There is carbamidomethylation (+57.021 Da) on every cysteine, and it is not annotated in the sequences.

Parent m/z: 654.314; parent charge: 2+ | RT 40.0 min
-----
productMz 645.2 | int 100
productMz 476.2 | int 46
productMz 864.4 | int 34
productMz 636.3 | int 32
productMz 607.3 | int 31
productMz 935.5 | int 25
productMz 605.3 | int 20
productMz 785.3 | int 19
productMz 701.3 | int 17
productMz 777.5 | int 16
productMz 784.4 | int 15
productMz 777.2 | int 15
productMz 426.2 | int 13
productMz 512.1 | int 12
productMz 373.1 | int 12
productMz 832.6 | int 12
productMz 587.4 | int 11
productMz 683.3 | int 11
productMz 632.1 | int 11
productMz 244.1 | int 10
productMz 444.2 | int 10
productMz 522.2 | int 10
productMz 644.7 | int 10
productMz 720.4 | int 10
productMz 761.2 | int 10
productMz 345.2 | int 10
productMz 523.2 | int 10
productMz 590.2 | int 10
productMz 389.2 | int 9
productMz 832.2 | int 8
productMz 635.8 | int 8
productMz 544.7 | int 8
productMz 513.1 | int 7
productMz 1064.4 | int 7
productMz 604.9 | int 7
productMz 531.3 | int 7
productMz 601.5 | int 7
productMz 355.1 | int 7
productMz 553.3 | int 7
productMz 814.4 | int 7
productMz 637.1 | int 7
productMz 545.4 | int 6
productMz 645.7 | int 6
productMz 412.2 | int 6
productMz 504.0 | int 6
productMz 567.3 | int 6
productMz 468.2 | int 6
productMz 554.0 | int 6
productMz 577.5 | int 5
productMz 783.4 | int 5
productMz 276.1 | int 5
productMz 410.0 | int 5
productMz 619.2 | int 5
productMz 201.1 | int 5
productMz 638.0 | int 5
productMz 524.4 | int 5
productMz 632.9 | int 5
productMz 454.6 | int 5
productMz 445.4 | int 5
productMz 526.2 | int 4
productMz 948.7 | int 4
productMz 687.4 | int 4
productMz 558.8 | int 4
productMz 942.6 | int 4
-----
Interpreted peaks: 476.2 [y4] | 607.3 [y5] | 720.4 [y6] | 864.4 [y8] | 935.5 [y9] | 468.2 [y9^2] | 1064.4 [y10] | 604.9 [y12^2] | 244.1 [b3] | 373.1 [b4] | 444.2 [b5] | 531.3 [b6] | 701.3 [b8] | 590.2 [y5-17] | 355.1 [b4-18] | 426.2 [b5-18] | 683.3 [b8-18] | 814.4 [b9-18] | 345.2 [a4] | 389.2 [y3 or y7^2] | 645.2 [prec-18^2]
Best candidate: VGSEASGLMSQNK
Probability correct: 0.99
Alternatives: none
Formula: C52H90N16O21S; Cleavages seen: 8 of 12; Taxon: Prymnesium parvum

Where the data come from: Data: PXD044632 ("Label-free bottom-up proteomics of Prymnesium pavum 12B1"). The sample was prepared from Prymnesium parvum. Protease used: trypsin. Mass spectrometer Orbitrap Fusion, fragmentation CID. Fragment m/z values are accurate only to about 0.5.